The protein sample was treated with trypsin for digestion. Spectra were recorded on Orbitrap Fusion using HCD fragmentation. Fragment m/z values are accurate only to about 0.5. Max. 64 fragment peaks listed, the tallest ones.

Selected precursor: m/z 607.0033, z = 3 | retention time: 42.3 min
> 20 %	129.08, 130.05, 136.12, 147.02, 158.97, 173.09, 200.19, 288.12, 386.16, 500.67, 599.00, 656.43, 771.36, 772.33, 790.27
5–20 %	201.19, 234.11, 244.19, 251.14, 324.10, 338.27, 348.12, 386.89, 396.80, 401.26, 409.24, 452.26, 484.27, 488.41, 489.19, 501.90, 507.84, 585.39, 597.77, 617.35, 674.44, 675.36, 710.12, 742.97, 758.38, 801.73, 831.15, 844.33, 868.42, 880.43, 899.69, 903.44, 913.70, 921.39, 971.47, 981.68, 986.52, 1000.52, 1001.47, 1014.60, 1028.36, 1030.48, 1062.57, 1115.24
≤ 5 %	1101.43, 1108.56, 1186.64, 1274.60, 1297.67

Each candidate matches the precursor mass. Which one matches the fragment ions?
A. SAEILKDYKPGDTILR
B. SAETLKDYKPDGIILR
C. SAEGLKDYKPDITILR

A, which is SAEILKDYKPGDTILR.

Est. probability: 0.99
Assignments: 136.12: immonium Y | 158.97: b2 | 288.12: y2 or b3 | 386.16: y7^2+ | 401.26: y3 | 484.27: y4-H2O | 617.35: y5 | 656.43: y6-H2O | 674.44: y6 | 710.12: y12^2+ or b13^2+ | 771.36: y7 | 772.33: y7 iso1 | 831.15: y14^2+ | 899.69: y8 | 903.44: b8-NH3 | 1030.48: b9-H2O | 1062.57: y9